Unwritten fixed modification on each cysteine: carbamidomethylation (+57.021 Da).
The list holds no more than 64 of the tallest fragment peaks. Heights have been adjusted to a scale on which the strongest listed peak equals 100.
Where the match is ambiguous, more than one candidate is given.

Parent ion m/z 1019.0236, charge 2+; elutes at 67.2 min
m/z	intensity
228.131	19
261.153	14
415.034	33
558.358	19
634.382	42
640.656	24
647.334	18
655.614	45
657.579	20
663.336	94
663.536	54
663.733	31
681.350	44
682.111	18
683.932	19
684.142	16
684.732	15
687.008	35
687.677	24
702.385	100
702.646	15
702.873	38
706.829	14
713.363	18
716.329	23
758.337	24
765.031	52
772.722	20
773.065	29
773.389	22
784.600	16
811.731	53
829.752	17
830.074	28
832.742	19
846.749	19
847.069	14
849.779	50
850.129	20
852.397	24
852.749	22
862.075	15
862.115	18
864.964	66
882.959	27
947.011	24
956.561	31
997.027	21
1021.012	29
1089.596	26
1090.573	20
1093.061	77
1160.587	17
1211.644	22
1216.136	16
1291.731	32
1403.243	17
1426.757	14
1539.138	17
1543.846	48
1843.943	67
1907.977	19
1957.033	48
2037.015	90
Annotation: 261.153 is y2, 558.358 is y5, 1291.731 is y12, 2037.015 is p
Match: DSSDNAGVLYAEGTVLALNK, probability 60%
Measured neutral mass: 2036.033 Da

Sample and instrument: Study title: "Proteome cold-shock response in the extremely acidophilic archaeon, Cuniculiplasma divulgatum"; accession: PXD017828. This sample is of Cuniculiplasma divulgatum origin. Cells bead-beaten in ammonium bicarbonate with protease inhibitors; RapiGest denaturation, DTT/iodoacetamide, overnight trypsin digestion; glycophosphorylase B standard spiked; nanoACQUITY UPLC with SYNAPT G2-Si label-free quantification. Experimental condition: strain: S5 (JCM 30642T); material: cells; medium: modified DSMZ medium 88. Digestion of the proteins employed trypsin.